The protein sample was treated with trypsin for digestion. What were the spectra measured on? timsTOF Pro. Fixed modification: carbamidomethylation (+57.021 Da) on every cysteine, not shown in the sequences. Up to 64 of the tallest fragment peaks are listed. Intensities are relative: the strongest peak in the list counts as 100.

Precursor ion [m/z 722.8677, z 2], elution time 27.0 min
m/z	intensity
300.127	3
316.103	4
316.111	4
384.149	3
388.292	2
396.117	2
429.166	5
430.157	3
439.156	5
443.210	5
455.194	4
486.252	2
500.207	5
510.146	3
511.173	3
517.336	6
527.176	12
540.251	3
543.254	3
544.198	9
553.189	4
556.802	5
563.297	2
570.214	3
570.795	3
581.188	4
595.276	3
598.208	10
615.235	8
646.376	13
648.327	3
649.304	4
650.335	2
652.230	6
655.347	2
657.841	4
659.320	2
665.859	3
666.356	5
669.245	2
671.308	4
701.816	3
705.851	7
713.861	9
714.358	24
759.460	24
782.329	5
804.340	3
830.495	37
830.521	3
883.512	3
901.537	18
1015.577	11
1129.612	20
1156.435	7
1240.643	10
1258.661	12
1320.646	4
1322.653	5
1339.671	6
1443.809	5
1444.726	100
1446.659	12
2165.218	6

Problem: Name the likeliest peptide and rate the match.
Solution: DAENNAAIEELKK (prob. 0.99)

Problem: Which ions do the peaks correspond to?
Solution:
| m/z | ion |
|---|---|
| 316.111 | b_3+ |
| 388.292 | y_3+ |
| 430.157 | b_4+ |
| 443.210 | internal AIEE |
| 517.336 | y_4+ |
| 527.176 | b_5-NH3+ |
| 544.198 | b_5+ |
| 556.802 | y_10-NH3++ |
| 598.208 | b_6-NH3+ |
| 615.235 | b_6+ |
| 646.376 | y_5+ |
| 669.245 | b_7-NH3+ |
| 713.861 | p-H2O++ |
| 714.358 | p-NH3++ |
| 759.460 | y_6+ |
| 782.329 | b_8-NH3+ |
| 830.495 | y_7+ |
| 901.537 | y_8+ |
| 1015.577 | y_9+ |
| 1129.612 | y_10+ |
| 1240.643 | y_11-H2O+ |
| 1258.661 | y_11+ |
| 1444.726 | p+ |

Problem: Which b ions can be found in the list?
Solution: b3, b4, b5 and b6.

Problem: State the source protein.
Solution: C-type lectin domain-containing protein (clec3ba, A0A060XTX0, Oncorhynchus mykiss), residues 33 to 45 (not unique: other genes encoding it, 2).